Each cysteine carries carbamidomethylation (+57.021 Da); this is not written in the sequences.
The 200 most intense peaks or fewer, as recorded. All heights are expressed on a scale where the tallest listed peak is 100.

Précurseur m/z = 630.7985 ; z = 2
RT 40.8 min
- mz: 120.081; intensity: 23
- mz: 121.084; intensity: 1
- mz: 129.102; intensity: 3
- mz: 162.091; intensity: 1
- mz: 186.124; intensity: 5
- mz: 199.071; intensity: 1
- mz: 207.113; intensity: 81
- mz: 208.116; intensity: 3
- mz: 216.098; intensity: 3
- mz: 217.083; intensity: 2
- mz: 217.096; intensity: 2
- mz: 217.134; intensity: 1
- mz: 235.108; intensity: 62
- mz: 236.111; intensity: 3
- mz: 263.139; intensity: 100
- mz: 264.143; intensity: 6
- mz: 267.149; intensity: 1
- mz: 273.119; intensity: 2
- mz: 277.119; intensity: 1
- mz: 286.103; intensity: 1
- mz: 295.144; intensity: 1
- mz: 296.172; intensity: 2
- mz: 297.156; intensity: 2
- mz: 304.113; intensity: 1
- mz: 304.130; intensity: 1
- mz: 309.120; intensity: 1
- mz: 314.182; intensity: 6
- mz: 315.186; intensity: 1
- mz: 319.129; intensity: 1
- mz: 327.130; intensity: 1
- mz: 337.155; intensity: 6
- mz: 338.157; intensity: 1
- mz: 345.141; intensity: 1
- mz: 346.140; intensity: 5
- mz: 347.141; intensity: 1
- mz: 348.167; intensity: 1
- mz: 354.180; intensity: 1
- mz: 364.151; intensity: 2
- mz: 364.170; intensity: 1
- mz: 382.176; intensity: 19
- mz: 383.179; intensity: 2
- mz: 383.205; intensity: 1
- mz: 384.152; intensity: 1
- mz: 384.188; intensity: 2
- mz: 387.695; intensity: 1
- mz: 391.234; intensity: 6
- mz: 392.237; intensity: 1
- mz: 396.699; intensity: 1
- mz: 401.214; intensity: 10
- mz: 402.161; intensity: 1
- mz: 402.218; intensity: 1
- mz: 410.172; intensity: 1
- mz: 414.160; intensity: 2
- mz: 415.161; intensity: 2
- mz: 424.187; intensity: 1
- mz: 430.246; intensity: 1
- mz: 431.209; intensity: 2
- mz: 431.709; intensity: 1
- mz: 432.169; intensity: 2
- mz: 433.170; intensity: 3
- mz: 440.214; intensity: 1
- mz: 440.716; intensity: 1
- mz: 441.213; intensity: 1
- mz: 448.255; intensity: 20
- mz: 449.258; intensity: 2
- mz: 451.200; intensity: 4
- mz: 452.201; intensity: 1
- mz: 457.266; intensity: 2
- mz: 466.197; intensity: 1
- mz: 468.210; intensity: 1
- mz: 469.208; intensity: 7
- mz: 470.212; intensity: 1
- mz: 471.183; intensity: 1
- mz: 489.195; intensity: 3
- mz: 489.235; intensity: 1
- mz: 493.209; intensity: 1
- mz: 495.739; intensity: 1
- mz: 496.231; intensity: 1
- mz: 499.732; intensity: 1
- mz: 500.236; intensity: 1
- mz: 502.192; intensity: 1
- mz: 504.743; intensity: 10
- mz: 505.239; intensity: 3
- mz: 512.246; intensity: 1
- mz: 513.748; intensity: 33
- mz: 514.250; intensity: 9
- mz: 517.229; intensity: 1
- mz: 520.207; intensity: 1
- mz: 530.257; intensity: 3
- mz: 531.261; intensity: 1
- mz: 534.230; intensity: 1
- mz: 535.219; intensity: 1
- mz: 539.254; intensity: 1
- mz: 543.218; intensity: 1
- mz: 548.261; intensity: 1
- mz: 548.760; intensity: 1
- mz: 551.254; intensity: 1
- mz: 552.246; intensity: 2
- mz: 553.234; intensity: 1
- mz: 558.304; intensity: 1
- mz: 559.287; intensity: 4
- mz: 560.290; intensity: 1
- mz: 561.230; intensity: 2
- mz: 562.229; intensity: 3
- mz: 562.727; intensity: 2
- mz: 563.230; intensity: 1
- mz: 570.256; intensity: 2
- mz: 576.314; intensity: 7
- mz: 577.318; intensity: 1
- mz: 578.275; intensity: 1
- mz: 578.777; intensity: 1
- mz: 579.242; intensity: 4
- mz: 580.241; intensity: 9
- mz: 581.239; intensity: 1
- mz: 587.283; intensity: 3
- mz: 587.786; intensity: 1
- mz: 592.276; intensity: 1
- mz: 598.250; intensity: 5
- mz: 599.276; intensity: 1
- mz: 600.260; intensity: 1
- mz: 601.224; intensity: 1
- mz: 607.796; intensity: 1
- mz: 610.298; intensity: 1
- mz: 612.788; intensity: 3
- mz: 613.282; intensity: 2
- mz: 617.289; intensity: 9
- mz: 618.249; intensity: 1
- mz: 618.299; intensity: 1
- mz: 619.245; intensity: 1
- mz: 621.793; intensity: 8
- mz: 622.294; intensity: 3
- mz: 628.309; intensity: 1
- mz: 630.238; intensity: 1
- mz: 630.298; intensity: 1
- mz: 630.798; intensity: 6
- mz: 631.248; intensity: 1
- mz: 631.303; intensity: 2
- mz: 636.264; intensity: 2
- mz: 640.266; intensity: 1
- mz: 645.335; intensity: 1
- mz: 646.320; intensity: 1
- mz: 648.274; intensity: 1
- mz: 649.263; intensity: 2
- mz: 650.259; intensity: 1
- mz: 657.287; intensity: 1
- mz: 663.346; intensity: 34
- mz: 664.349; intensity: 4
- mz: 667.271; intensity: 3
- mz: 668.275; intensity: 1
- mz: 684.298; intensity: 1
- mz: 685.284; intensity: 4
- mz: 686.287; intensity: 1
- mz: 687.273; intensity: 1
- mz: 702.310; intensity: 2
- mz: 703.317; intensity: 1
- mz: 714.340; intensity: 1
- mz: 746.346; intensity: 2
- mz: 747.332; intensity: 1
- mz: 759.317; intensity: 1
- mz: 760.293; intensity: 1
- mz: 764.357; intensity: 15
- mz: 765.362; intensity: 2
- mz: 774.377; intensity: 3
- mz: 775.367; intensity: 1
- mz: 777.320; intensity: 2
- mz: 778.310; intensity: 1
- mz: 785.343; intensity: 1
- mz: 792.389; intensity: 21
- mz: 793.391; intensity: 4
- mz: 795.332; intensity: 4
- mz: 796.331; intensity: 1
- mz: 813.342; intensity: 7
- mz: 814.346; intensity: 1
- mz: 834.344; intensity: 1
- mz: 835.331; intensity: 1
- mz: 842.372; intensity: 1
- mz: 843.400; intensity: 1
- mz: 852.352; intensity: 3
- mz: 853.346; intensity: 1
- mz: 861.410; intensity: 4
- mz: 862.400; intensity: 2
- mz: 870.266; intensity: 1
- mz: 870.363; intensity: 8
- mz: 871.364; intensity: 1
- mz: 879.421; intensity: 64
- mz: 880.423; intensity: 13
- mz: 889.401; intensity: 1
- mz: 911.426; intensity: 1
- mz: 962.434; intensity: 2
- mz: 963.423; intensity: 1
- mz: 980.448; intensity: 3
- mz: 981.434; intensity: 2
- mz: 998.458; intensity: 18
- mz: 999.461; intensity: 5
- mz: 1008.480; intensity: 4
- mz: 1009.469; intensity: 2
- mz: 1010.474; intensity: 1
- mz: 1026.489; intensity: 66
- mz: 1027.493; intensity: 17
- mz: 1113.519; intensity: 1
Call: SFFSESQGKPF, probability 0.99
Modified residues: none; Formula: C59H81N13O18; Precursor mass error: +0.2 ppm; Bond coverage: 10 of 10; Observed mass: 1259.582 Da; Stretches of unproven order: none
Peak labels: imm(F) 120.08 | imm(F) iso1 121.08 | GK internal 186.12 | SE-H2O internal 199.07 | a2 207.11 | a2 iso1 208.12 | SQ internal 216.10 | SE internal 217.08 | b2-H2O 217.10 | b2 235.11 | b2 iso1 236.11 | y2 263.14 | y2 iso1 264.14 | FF-CO internal 267.15 | SQG internal 273.12 | SES-H2O internal 286.10 | FF internal 295.14 | SES internal 304.11 | QGK internal 314.18 | QGK internal iso1 315.19 | ESQ-H2O internal 327.13 | ESQ internal 345.14 | FSE-H2O internal 346.14 | FSE-H2O internal iso1 347.14 | a3 354.18 | FSE internal 364.15 | b3-H2O 364.17 | b3 382.18 | b3 iso1 383.18 | y7-H2O++ 387.70 | y3 391.23 | y3 iso1 392.24 | y7++ 396.70 | SQGK internal 401.21 | ESQG internal 402.16 | SQGK internal iso1 402.22 | y4-H2O 430.25 | y8-H2O++ 431.21 | y8-H2O++ iso1 431.71 | SESQ internal 432.17 | y8++ 440.21 | y8++ iso1 440.72 | a4 441.21 | y4 448.26 | y4 iso1 449.26 | b4-H2O 451.20 | b4-H2O iso1 452.20 | b4 469.21 | b4 iso1 470.21 | b9++ 499.73 | b9++ iso1 500.24 | y9-H2O++ 504.74 | y9++ 513.75 | y9++ iso1 514.25 | b10-H2O++ 539.25 | b10++ 548.26 | b10++ iso1 548.76 | y5-NH3 559.29 | y5-NH3 iso1 560.29 | a5 570.26 | y5 576.31 | y5 iso1 577.32 | y10-H2O++ 578.28 | y10-H2O++ iso1 578.78 | b5-H2O 580.24 | b5-H2O iso1 581.24 | y10++ 587.28 | y10++ iso1 587.79 | b5 598.25 | parent-H2O++ 621.79 | parent-H2O++ iso1 622.29 | parent++ 630.80 | parent++ iso1 631.30 | y6-H2O 645.34 | y6-NH3 646.32 | a6 657.29 | y6 663.35 | y6 iso1 664.35 | b6-H2O 667.27 | b6-H2O iso1 668.28 | b6 685.28 | b6 iso1 686.29 | y7-H2O 774.38 | y7-NH3 775.37 | a7 785.34 | y7 792.39 | y7 iso1 793.39 | b7-H2O 795.33 | b7-H2O iso1 796.33 | b7 813.34 | b7 iso1 814.35 | a8 842.37 | b8-H2O 852.35 | y8-H2O 861.41 | y8-NH3 862.40 | b8 870.36 | b8 iso1 871.36 | y8 879.42 | y8 iso1 880.42 | b9-H2O 980.45 | b9-NH3 981.43 | b9 998.46 | b9 iso1 999.46 | y9-H2O 1008.48 | y9-NH3 1009.47 | y9-NH3 iso1 1010.47 | y9 1026.49 | y9 iso1 1027.49

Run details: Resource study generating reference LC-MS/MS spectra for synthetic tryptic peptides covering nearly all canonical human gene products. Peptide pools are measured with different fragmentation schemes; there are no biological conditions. These are HCD spectra. These are synthetic peptides, not a digest.